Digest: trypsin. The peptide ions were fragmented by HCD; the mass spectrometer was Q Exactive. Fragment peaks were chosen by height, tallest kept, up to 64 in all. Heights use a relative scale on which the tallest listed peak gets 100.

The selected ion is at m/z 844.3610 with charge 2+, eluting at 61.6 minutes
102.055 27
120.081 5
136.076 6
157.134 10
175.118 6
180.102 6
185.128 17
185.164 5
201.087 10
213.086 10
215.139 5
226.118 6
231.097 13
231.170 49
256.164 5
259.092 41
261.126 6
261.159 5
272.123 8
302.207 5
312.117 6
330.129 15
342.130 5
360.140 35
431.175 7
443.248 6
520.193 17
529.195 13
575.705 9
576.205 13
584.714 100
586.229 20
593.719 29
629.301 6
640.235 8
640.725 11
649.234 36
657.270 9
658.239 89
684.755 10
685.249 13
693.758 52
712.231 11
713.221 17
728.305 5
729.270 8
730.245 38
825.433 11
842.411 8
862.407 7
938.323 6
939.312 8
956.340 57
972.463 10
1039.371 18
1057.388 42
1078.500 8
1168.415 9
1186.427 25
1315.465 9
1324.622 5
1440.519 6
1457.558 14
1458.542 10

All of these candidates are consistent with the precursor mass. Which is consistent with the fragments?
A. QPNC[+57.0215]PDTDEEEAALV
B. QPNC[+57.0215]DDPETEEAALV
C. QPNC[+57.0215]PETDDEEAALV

Candidate B, QPNC[+57.0215]DDPETEEAALV. How many b and y ions does each candidate match? 7 for A, 9 for B and 7 for C.

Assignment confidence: almost certain
Identified fragments:
* 102.055 = immonium E
* 226.118 = b2
* 231.170 = y2
* 256.164 = internal AAL
* 272.123 = internal EAA
* 302.207 = y3
* 312.117 = internal EEA-H2O
* 330.129 = internal EEA
* 342.130 = internal DPE
* 360.140 = internal ETE
* 431.175 = internal TEEA
* 657.270 = internal PETEEA
* 712.231 = b6-H2O
* 713.221 = b6-NH3
* 730.245 = b6
* 938.323 = b8-H2O
* 939.312 = b8-NH3
* 956.340 = b8
* 1039.371 = b9-H2O
* 1057.388 = b9
* 1168.415 = b10-H2O
* 1186.427 = b10
* 1315.465 = b11
* 1440.519 = b13-NH3
* 1457.558 = b13